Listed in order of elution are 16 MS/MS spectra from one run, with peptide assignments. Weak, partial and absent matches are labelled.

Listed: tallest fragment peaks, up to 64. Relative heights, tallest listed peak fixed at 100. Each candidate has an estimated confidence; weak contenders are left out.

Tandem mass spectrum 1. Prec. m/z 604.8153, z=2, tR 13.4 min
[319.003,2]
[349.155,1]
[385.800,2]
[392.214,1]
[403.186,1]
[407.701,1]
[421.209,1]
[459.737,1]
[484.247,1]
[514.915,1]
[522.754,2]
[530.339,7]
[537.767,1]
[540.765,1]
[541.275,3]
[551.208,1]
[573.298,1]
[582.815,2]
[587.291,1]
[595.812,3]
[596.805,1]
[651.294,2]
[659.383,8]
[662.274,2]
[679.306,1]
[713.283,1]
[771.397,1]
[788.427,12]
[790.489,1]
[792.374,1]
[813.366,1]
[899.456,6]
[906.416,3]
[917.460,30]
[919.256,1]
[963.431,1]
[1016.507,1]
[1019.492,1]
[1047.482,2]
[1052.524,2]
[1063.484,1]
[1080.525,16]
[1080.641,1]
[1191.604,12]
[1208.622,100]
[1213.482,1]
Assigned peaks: none made
Best candidate: unassigned
Observed mass: 1207.616 Da

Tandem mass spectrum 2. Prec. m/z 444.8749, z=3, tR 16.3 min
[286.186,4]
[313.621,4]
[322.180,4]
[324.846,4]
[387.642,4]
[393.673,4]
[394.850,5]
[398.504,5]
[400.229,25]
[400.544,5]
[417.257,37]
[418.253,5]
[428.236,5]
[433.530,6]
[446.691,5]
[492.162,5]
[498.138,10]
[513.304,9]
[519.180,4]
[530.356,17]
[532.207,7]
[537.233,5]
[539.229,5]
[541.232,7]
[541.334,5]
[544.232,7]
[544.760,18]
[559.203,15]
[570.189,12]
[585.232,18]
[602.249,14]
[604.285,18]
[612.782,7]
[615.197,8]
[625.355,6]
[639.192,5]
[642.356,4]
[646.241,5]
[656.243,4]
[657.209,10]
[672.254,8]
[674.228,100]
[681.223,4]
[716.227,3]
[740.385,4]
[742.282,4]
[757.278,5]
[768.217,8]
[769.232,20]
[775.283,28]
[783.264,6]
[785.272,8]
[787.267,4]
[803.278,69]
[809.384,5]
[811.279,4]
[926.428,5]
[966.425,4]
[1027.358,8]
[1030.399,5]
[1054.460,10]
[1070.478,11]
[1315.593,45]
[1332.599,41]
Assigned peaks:
- 417.257: y3 +NKR
- 559.203: b4
- 674.228: b5 +D
- 803.278: b6 +E
- 1030.399: b8 +IN
- 286.186: y2-NH3
- 400.229: y3-NH3
- 513.304: y4-NH3
- 642.356: y5-NH3
- 537.233: y8-NH3++
- 657.209: b5-NH3
- 785.272: b6-H2O
- 646.241: a5
- 775.283: a6
- 1332.599: parent
Best candidate: NKYEDEINKR + an aluminium ion in place of three protons (+23.958 Da) (site open)
Reliability: 90%
Observed mass: 1331.603 Da

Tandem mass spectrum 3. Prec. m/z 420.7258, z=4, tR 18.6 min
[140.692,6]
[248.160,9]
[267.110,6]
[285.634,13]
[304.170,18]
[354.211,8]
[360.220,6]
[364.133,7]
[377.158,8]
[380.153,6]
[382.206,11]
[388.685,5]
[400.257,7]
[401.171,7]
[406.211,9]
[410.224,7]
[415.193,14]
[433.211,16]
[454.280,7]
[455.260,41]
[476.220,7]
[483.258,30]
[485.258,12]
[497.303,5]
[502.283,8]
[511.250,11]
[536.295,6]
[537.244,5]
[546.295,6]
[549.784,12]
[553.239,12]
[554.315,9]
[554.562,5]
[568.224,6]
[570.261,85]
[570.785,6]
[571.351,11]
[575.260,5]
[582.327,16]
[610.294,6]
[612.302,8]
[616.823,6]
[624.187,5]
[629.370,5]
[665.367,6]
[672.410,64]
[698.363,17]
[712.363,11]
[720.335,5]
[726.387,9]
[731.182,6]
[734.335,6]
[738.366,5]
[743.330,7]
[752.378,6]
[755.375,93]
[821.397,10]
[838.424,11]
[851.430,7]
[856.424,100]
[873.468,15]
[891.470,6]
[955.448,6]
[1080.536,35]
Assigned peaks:
- 433.211: y3 +EER
- 570.261: y4 +H
- 285.634: y4++
- 698.363: y5 +K
- 755.375: y6 +G
- 856.424: y7 +T
- 485.258: y8++ +I
- 549.784: y9++ +E
- 483.258: b5
- 582.327: b6 +V
- 415.193: y3-H2O
- 553.239: y4-NH3
- 738.366: y6-NH3
- 838.424: y7-H2O
- 1080.536: y9-H2O
- 455.260: a5
- 267.110: HE internal
- 400.257: ITGK internal
Best candidate: T[Dehydrated]KDGVVEITGKHEER
Reliability: 45%
Runners-up: TKD[Dehydrated]GVVEITGKHEER, 40%; something else, 15%
From protein: Heat shock protein beta-1 (HSPB1, P04792)
Protein positions: 113-127
Observed mass: 1678.874 Da

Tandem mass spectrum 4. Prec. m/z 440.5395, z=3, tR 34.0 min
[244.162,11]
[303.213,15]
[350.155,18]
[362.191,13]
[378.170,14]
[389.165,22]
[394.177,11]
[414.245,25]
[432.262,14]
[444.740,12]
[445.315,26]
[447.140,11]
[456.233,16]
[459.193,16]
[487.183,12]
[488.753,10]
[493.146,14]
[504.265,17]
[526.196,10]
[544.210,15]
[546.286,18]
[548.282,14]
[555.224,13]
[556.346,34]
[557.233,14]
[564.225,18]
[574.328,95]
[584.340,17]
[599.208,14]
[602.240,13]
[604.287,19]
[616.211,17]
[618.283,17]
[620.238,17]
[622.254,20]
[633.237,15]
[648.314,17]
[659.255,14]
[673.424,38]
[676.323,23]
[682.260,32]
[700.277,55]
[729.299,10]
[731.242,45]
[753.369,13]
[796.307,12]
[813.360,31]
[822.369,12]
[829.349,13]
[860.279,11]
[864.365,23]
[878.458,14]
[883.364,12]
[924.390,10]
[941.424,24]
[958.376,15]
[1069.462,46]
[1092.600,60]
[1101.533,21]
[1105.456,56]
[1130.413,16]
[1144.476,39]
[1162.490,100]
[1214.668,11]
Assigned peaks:
- 303.213: y2 +KR
- 432.262: y3 +E
- 700.277: y5 +E[Cation:Al]D
- 813.360: y6 +I
- 1105.456: y8 +YE
- 414.245: y3-H2O
- 682.260: y5-H2O
- 924.390: y7-H2O
Best candidate: LTYEIEDEKR plus an aluminium ion in place of three protons (+23.958 Da), site not determined
Reliability: 90%
From protein: Desmoplakin (DSP, P15924)
Protein positions: 1114-1123
Observed mass: 1318.597 Da

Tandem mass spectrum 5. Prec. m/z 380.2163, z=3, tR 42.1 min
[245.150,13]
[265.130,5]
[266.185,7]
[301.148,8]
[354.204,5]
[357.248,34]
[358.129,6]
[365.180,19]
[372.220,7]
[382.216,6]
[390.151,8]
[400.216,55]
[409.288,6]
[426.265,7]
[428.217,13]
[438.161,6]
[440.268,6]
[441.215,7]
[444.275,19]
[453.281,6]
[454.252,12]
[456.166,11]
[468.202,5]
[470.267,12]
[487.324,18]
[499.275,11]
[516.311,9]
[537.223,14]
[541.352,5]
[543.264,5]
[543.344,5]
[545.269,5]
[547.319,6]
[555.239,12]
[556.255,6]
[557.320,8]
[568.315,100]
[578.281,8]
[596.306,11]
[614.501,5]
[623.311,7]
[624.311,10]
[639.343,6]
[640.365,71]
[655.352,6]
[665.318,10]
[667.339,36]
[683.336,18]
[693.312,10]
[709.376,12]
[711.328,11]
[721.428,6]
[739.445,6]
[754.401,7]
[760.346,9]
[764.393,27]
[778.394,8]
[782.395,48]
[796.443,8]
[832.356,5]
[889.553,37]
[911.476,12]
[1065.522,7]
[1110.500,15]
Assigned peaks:
- 357.248: y3 +LPK
- 444.275: y4 +S
- 543.344: y5 +V
- 640.365: y6 +D[Dehydrated]
- 739.445: y7 +V
- 911.476: y9 +GD
- 400.216: b4
- 499.275: b5 +V
- 596.306: b6 +D[Dehydrated]
- 782.395: b8 +VS
- 426.265: y4-H2O
- 721.428: y7-H2O
- 382.216: b4-H2O
- 578.281: b6-H2O
- 764.393: b8-H2O
- 372.220: a4
- 754.401: a8
- 301.148: KGD internal
Best candidate: VKGDVD[Dehydrated]VSLPK
Reliability: 90%
Mass error: -10.8 ppm
Intensity explained: 39%
From protein: Neuroblast differentiation-associated protein AHNAK (AHNAK, Q09666)
Observed mass: 1137.627 Da
Order not shown by the fragments: V1-K2, G3-D4, L9-K11

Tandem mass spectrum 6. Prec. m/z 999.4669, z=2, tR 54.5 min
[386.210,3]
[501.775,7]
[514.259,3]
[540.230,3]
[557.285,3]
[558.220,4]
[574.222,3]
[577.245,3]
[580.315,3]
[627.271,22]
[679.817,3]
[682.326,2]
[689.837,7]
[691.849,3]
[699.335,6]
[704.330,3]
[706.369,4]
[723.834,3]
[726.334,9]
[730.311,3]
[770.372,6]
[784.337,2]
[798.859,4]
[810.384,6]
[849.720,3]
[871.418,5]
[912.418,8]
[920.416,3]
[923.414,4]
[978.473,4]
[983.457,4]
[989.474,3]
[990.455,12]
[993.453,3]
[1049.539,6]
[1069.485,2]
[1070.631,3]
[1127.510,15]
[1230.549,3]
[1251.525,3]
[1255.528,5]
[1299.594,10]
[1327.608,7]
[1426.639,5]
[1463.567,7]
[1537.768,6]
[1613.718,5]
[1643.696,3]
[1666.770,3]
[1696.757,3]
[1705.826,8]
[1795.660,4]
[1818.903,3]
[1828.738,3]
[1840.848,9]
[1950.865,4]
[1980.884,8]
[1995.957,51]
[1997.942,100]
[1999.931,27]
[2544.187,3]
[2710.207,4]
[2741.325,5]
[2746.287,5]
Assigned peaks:
- 627.271: y5
- 726.334: y6 +V
- 912.418: y7 +W
- 983.457: y8 +A
- 1127.510: y10 +GS
- 1299.594: y12 +AT
- 514.259: b5
- 699.335: b7 +GQ
- 770.372: b8 +A
- 871.418: b9 +T
- 1696.757: y16-NH3
- 1069.485: b12-NH3
- 990.455: parent-H2O++
Best candidate: GVQTQGQATGSAWVSSYDR
Reliability: 99%
Mass error: -2.3 ppm
Intensity explained: 22%
From protein: Cornulin (CRNN, Q9UBG3)
Protein positions: 151-169
Observed mass: 1996.919 Da
Order not shown by the fragments: G1-Q5, G6-Q7, G10-S11, S15-R19

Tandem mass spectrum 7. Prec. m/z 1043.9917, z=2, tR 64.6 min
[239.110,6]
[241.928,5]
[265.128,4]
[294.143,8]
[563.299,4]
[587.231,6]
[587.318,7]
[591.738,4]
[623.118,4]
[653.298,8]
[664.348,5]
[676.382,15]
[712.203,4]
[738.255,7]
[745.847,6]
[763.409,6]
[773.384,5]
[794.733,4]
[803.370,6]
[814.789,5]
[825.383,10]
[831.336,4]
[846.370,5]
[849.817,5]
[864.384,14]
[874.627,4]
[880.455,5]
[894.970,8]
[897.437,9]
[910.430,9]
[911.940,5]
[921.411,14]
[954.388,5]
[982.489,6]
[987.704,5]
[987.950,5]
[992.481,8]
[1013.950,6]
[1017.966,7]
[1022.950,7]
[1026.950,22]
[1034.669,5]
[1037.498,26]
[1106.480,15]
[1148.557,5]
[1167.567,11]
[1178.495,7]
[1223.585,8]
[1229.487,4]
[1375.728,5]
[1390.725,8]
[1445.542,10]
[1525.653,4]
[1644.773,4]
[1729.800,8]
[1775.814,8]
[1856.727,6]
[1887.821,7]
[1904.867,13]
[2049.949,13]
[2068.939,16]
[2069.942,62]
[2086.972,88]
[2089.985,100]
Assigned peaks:
- 294.143: y2 +QF
- 653.298: y6
- 864.384: y8 +PN
- 921.411: y9 +G
- 1106.480: y11 +NA
- 239.110: b2 +HT
- 563.299: b6
- 676.382: b7 +L
- 763.409: b8 +S
- 910.430: b9 +M[Oxidation]
- 1223.585: b13
- 825.383: b17++
- 846.370: y8-H2O
- 1148.557: b12-H2O
- 1775.814: b19-H2O
- 1904.867: b20-NH3
- 2086.972: parent
Best candidate: HTGPGILSM[Oxidation]ANAGPNTNGSQF
Reliability: 99%
Mass error: +7.2 ppm
Intensity explained: 33%
From protein: Peptidyl-prolyl cis-trans isomerase A (PPIA, P62937)
Protein positions: 92-112
Observed mass: 2085.969 Da
Order not shown by the fragments: H1-T2, G3-I6, N11-A12, P14-N15, T16-N17, G18-S19, Q20-F21

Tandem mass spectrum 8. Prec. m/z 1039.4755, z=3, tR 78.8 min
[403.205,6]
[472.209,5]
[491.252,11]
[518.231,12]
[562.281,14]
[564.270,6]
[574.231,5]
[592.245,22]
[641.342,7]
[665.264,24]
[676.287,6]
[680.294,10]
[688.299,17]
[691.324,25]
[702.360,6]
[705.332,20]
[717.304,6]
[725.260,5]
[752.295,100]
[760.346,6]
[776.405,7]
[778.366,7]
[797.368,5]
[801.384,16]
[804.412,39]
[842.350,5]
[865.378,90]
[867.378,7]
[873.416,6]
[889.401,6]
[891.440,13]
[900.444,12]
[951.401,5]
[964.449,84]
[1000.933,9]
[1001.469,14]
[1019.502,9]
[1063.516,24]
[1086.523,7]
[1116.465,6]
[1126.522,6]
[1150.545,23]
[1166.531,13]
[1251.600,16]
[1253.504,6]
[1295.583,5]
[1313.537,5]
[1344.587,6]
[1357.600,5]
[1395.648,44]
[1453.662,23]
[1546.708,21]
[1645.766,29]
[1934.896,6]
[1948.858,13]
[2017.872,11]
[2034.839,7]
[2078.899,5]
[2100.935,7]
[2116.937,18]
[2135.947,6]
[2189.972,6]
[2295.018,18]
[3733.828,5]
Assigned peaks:
- 403.205: y3 +NNR
- 518.231: y4 +D
- 665.264: y5 +M[Oxidation]
- 752.295: y6 +S
- 865.378: y7 +L
- 964.449: y8 +V
- 1063.516: y9 +V
- 1150.545: y10 +S
- 1251.600: y11 +T
- 1453.662: y13 +SD
- 2135.947: y19
- 1126.522: b20++
- 1357.600: b24++
- 688.299: y6-CH4SO
- 801.384: y7-CH4SO
- 867.378: b15-NH3++
- 1948.858: b17-H2O
Best candidate: TLYE[Methyl]MELSQMQSHASDTSVVLSM[Oxidation]DNNR
Reliability: 20%
Runners-up: TLYEME[Methyl]LSQMQSHASDTSVVLSM[Oxidation]DNNR, 20%; something else, 60%
Observed mass: 3115.405 Da

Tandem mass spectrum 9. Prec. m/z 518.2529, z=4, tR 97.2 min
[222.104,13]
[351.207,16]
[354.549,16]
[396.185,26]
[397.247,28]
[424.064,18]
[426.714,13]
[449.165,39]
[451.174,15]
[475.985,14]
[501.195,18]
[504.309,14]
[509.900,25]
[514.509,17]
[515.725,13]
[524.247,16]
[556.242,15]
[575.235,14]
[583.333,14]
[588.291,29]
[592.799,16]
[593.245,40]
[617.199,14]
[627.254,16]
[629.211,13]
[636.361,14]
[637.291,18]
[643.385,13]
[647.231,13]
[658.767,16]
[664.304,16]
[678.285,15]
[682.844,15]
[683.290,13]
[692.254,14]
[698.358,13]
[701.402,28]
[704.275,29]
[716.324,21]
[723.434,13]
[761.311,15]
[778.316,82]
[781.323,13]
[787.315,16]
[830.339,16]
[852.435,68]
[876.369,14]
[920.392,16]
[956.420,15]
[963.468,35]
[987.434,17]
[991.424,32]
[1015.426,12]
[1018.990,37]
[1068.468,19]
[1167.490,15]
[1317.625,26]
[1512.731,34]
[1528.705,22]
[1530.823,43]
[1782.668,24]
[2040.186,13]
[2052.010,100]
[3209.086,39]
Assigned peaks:
- 583.333: y4
- 698.358: y5 +D
- 852.435: y7 +GP
- 426.714: y7++
- 716.324: y12++
- 1528.705: y13 +P
- 778.316: b7
- 991.424: b9 +VN
- 963.468: y8-NH3
- 588.291: y10-H2O++
Best candidate: VDIDVPDVNVQGPDWHLK and an aluminium ion in place of three protons (+23.958 Da), position not fixed by the fragments
Reliability: 40%
Runners-up: something else, 60%
Observed mass: 2068.982 Da

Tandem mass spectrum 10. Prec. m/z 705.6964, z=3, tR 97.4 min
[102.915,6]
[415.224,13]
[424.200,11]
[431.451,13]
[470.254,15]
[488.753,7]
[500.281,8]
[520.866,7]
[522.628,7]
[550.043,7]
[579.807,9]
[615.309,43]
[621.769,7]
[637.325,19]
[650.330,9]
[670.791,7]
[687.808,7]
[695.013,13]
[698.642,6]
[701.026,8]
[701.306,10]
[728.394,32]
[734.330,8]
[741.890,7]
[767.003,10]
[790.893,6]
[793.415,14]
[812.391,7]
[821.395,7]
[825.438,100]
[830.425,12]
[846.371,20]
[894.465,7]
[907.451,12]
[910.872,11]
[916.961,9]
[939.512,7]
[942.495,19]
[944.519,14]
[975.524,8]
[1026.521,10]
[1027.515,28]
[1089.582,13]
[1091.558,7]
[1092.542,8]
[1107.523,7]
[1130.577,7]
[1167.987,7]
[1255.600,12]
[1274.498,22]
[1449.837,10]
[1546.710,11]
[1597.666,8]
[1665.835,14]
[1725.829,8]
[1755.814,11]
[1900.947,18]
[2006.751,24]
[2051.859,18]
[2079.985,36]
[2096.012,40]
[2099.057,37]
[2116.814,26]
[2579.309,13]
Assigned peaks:
- 500.281: y4
- 615.309: y5 +D
- 728.394: y6 +L
- 825.438: y7 +P
- 470.254: y8++ +N
- 1026.521: y9 +S
- 942.495: b8
- 1089.582: b9 +F
- 812.391: b7-NH3
- 579.807: b10-H2O++
- 637.325: b11-NH3++
- 741.890: b13-H2O++
Best candidate: KPVNVQM[Dioxidation]LFSNPLDEPVR
Reliability: 35%
Runners-up: something else, 65%
Observed mass: 2114.067 Da

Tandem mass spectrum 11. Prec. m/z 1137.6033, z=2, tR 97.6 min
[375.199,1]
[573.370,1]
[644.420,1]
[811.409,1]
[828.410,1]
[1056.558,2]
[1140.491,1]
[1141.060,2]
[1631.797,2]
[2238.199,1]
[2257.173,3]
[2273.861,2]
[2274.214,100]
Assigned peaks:
- 828.410: y8
- 573.370: b5
- 644.420: b6 +A
- 811.409: y8-NH3
- 2274.214: parent
Best candidate: LKAFLASPEYVNLPINGN[Deamidated]GKQ
Reliability: 25%
Runners-up: LKAFLASPEYVNLPIN[Deamidated]GNGKQ, 25%; something else, 50%
Observed mass: 2273.192 Da

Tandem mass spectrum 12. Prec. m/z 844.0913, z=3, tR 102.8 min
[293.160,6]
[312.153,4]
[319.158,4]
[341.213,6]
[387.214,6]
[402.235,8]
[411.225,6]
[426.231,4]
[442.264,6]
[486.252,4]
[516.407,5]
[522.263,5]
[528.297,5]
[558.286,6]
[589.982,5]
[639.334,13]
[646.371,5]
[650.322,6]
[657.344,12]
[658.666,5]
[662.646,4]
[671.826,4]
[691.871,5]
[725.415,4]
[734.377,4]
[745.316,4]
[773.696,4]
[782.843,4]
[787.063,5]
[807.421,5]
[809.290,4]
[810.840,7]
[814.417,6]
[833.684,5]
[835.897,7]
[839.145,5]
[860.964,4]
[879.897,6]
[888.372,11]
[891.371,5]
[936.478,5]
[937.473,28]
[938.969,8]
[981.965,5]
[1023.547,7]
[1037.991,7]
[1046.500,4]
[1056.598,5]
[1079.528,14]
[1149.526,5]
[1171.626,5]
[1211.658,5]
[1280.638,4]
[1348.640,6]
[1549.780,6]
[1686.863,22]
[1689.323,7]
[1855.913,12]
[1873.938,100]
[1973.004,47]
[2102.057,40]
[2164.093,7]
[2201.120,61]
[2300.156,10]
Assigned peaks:
- 1549.780: y13
- 1873.938: y16 +PQV
- 937.473: y16++
- 1973.004: y17 +V
- 2102.057: y18 +E
- 2201.120: y19 +V
- 734.377: y19+++
- 2300.156: y20 +V
- 558.286: b5
- 657.344: b6 +V
- 1855.913: y16-H2O
- 312.153: b3-H2O
- 411.225: b4-H2O
- 639.334: b6-H2O
Best candidate: ETVVEVPQVTW[Dioxidation]EDIGGLEDVKR
Reliability: 30%
Runners-up: something else, 70%
Observed mass: 2529.252 Da

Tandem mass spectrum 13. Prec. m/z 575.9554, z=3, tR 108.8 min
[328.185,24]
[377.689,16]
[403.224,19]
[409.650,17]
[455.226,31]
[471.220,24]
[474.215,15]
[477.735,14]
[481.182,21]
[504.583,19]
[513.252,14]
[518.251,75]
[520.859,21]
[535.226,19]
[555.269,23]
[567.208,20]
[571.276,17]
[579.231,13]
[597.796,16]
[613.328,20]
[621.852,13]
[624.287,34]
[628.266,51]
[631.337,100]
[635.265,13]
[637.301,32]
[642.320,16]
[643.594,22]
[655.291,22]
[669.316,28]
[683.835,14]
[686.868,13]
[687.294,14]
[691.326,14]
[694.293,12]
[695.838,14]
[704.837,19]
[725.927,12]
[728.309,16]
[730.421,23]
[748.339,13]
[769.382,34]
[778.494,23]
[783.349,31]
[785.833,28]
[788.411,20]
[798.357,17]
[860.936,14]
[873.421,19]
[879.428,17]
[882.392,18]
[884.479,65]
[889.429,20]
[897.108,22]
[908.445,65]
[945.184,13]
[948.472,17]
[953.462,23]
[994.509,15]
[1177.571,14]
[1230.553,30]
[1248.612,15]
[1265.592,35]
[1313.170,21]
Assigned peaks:
- 403.224: y3 +EVR
- 518.251: y4 +D
- 631.337: y5 +I
- 597.796: y10++
- 704.837: y12++ +VD
- 798.357: b7
- 613.328: y5-H2O
- 1177.571: y10-NH3
- 695.838: y12-H2O++
- 769.382: y13-H2O++
- 328.185: VDL internal
- 481.182: VDLE[Cation:Al] internal
Best candidate: AVFVDLEPTVIDEVR with an aluminium ion in place of three protons (+23.958 Da); the site is not settled
Reliability: 90%
Observed mass: 1724.844 Da

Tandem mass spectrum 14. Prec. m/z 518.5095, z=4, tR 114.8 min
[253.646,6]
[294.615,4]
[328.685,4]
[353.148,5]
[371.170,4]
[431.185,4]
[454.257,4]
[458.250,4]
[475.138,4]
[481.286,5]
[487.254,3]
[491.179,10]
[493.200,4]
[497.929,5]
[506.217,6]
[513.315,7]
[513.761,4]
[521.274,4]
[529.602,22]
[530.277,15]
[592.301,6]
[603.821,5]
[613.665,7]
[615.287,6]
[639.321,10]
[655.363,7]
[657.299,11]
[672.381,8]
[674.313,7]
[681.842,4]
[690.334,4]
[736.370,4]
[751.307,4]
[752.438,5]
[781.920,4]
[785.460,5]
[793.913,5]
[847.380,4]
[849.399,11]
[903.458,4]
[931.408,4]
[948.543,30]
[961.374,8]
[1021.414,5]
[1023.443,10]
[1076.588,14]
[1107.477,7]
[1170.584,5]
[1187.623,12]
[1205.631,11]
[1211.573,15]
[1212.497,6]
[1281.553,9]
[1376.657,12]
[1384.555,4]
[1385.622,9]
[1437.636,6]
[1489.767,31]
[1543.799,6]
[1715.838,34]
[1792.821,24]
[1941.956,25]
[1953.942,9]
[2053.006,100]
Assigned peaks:
- 672.381: y5
- 785.460: y6 +I
- 948.543: y7 +Y
- 1076.588: y8 +Q
- 615.287: y9++ +E[Cation:Al]
- 1376.657: y10 +F
- 1489.767: y11 +L
- 793.913: y12++ +P
- 529.602: y12+++
- 1715.838: y13 +E
- 655.363: y5-NH3
- 530.277: y8-NH3++
- 1211.573: y9-H2O
- 736.370: y11-H2O++
- 849.399: y13-H2O++
- 487.254: EPLF internal
Best candidate: QNLEPLFEQYINNLRR and an aluminium ion in place of three protons (+23.958 Da), position not fixed by the fragments
Reliability: 90%
Observed mass: 2070.009 Da

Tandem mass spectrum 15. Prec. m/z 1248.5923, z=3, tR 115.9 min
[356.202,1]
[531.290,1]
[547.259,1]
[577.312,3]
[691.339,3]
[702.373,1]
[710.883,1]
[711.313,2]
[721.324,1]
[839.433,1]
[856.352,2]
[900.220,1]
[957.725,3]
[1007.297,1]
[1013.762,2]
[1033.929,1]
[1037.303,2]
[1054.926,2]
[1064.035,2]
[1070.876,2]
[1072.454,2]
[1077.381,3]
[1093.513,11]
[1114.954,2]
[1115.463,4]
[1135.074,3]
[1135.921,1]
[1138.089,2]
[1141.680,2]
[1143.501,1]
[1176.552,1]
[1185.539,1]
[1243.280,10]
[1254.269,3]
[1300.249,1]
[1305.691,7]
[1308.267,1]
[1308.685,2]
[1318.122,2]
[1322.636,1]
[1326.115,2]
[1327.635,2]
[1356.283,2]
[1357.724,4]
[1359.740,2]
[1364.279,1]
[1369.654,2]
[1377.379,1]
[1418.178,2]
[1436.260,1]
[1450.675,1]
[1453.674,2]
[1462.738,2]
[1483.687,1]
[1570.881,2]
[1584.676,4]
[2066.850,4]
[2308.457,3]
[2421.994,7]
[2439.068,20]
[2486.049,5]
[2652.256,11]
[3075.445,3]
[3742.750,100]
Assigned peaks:
- 577.312: y4
- 1093.513: y9
- 547.259: y9++
- 1114.954: y19++
- 2439.068: y21 +PI
- 1305.691: b12
- 1326.115: b24++
- 1418.178: b26++ +PS
- 1453.674: b27++ +A
- 2066.850: y17-H2O
- 1033.929: y17-H2O++
- 1115.463: y19++ 13C
Best candidate: KIGYNPDTVAFVPISGWNGDNM[Dioxidation]LEPSANM[Oxidation]PWFK
Reliability: 20%
Runners-up: KIGYNPDTVAFVPISGW[Dioxidation]NGDNMLEPSANM[Oxidation]PWFK, 15%; something else, 65%
Observed mass: 3742.755 Da

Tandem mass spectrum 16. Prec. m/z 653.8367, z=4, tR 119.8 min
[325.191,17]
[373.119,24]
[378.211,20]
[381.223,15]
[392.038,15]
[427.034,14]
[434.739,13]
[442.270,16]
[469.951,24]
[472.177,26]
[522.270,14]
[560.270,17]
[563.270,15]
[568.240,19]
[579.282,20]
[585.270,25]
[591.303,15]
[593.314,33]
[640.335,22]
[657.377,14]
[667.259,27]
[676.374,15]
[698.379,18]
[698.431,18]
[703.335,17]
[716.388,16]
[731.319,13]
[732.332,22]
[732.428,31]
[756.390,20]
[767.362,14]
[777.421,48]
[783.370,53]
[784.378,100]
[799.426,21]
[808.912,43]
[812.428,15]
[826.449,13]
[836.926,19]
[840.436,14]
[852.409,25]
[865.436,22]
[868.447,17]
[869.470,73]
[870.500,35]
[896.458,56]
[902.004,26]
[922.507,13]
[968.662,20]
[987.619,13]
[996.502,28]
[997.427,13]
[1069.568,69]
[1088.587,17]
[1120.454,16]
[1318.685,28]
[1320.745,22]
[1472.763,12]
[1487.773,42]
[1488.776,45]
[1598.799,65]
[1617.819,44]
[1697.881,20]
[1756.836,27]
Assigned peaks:
- 732.428: y7
- 869.470: y8 +H
- 1487.773: y14
- 808.912: y15++ +E
- 716.388: y20+++
- 579.282: b5
- 783.370: b7 +FG
- 896.458: b8 +I
- 591.303: b11++ +VEG
- 1598.799: y15-H2O
- 1697.881: y16-H2O
- 784.378: b7 13C
- 1488.776: y14 13C
Best candidate: VIHDNFGIVEGLM[Oxidation]TTVHAITATQK with an M+1 precursor
Reliability: 30%
Runners-up: something else, 70%
Observed mass: 2611.318 Da (M+1 peak)

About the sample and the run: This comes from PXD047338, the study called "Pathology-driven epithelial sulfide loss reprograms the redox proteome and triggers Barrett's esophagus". Sample organism: Homo sapiens. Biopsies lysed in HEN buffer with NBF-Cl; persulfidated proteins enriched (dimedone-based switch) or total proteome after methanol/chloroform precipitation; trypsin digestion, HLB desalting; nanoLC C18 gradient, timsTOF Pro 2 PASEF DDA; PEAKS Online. The peptides come from proteins digested with trypsin. The spectra were recorded on timsTOF Pro 2.